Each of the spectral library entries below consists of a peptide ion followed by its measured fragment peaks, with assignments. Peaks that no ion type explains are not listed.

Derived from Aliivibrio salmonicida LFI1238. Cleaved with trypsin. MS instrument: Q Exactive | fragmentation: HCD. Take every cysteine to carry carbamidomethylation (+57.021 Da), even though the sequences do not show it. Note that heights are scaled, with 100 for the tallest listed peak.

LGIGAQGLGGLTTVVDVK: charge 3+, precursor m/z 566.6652
[129.1023, 43%] "y1-H2O"
[130.0863, 25%] "y1-NH3"
[143.1178, 36%] "a2"
[147.1127, 44%] "y1"
[171.1127, 28%] "b2"
[228.1341, 22%] "internal GIG"
[246.1810, 100%] "y2"
[257.1244, 14%] "internal GAQ"
[299.1709, 27%] "internal QGL"
[314.1456, 11%] "internal GAQG"
[314.1708, 48%] "internal VVD"
[361.2078, 37%] "y3"
[415.2187, 15%] "internal TVVD"
[460.2761, 63%] "y4"
[559.3447, 44%] "y5"
[569.3416, 11%] "a7"
[579.3244, 19%] "b7-H2O"
[597.3354, 23%] "b7"
[660.3918, 52%] "y6"
[761.4397, 57%] "y7"
[806.4497, 19%] "b10-H2O"
[824.4604, 19%] "b10"
[970.5554, 12%] "y10-H2O"
[988.5662, 24%] "y10"
Estimated confidence: 99%

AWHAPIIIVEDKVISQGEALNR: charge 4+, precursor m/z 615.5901
[169.0970, 25%] "internal AP"
[175.1188, 36%] "y1"
[185.1647, 24%] "internal IV-CO"
[201.1232, 22%] "internal IS"
[209.1031, 31%] "internal HA"
[213.1596, 16%] "internal IV"
[229.1182, 20%] "internal VE"
[244.1290, 30%] "internal DK"
[272.1352, 17%] "y2-NH3"
[289.1616, 26%] "y2"
[343.1969, 12%] "internal DKV"
[373.1714, 13%] "internal EDK"
[395.1822, 83%] "b3"
[402.2457, 35%] "y3"
[466.2195, 100%] "b4"
[473.2821, 88%] "y4"
[602.3255, 22%] "y5"
[659.3466, 99%] "y6"
[676.3531, 56%] "b6"
[728.4030, 22%] "b13-NH3(2+)"
[729.8808, 16%] "y13(2+)"
[761.4492, 13%] "a7"
[770.3787, 18%] "y7-NH3"
[779.4119, 17%] "y14(2+)"
[787.4057, 19%] "y7"
[789.4397, 79%] "b7"
[857.4177, 12%] "y8-NH3"
[874.4369, 81%] "y8"
[902.5234, 32%] "b8"
[970.4984, 14%] "y9-NH3"
[987.5208, 79%] "y9"
[1086.5901, 34%] "y10"
Estimated confidence: 99%